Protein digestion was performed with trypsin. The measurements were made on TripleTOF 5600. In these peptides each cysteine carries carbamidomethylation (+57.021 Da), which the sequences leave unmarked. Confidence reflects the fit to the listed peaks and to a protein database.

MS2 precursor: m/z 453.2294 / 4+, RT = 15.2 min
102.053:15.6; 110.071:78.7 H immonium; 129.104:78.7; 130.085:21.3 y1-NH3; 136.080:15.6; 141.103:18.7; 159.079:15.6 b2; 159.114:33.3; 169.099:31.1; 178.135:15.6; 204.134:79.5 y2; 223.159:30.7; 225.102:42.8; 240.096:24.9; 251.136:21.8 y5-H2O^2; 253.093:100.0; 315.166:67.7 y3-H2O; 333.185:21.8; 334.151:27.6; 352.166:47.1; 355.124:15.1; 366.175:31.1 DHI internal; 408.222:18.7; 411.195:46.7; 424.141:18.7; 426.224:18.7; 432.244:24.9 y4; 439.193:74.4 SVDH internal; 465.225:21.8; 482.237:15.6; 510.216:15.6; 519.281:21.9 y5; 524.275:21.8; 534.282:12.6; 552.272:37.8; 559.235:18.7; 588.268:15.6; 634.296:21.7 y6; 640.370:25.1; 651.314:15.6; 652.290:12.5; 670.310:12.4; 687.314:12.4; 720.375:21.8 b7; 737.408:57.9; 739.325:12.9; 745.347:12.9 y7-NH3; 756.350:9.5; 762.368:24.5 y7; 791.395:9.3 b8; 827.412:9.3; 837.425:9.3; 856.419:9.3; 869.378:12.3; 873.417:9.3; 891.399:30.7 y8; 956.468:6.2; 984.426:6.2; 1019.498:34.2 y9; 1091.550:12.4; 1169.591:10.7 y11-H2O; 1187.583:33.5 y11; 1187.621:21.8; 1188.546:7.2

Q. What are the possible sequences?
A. ASVDHIPAKEQDSVEGK (99%)

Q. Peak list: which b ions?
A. b2, b7 and b8.

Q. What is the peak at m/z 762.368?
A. m/z 762.368 corresponds to y7, i.e. the last 7 residues (QDSVEGK), charge 1+.

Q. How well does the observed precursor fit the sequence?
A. From the calculated m/z, 453.2299, an error of -1.1 ppm follows.

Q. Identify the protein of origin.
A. Semen coagulum protein (SVP200, A0A7M1IL81), residues 906 to 922.